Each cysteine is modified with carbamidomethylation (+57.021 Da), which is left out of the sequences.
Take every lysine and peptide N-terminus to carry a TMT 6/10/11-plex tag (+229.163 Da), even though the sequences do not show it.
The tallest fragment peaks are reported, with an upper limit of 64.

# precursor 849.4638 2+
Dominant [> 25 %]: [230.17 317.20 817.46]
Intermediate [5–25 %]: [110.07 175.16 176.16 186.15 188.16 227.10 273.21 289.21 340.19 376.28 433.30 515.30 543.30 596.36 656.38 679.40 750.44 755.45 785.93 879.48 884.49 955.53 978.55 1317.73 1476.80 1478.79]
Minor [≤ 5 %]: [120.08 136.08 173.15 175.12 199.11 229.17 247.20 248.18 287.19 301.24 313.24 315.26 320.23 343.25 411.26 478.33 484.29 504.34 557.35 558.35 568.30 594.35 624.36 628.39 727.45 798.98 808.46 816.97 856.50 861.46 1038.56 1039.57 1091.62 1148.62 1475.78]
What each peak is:
y1 +K 376.28
y2 +G 433.30
y3 +Y 596.36
b1 +S 317.20
b3 +PE 543.30
b4 +L 656.38
b5 +V 755.45
b6 +E 884.49
b7 +A 955.53
y4-CH4SO 679.40
y5-CH4SO 750.44
y6-CH4SO 879.48
y7-CH4SO 978.55
y8-CH4SO 1091.62
y10-CH4SO 1317.73
b8-CH4SO 1038.56
a1 289.21
a3 515.30
a4 628.39
a5 727.45
a6 856.50
p-CH4SO++ 817.46
internal-PEL 340.19
internal-PELVE 568.30
imm Y 136.08
intact tag 230.17
b8-CH4SO 13C 1039.57
Call: SPELVEAM[Oxidation]YGK (confidence 0.99)
Mods: oxidation on M8 | Formula: C70[13C]8H126N14[15N]2O23S | Error: +1.1 ppm | Explained intensity: 76% | Bond coverage: 9 of 10 | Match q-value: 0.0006 | Protein match: Ataxin-10 (Atxn10, P28658) | Residues whose order the peaks leave open: P2-E3

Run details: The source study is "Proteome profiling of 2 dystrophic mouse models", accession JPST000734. The sample analysed here came from Mus musculus. Proteome profiling of tibialis anterior muscle from wild-type C57BL/6 mice and two dystrophin-deficient Duchenne muscular dystrophy models (mdx and mdx52) at three ages, with three mice per group. Each age was analysed as one TMT10 set containing all three genotypes, then fractionated by peptide isoelectric focusing. The sample: strain: C57BL/6 background; material: tibialis anterior muscle; health: mixed: healthy and Duchenne muscular dystrophy models; time: 80 weeks of age; multiplexed genotypes: wild type, mdx, mdx52 (3 mice each); fraction: IEF fraction 49. Protease used: trypsin. How were the spectra acquired? On Q Exactive, using HCD.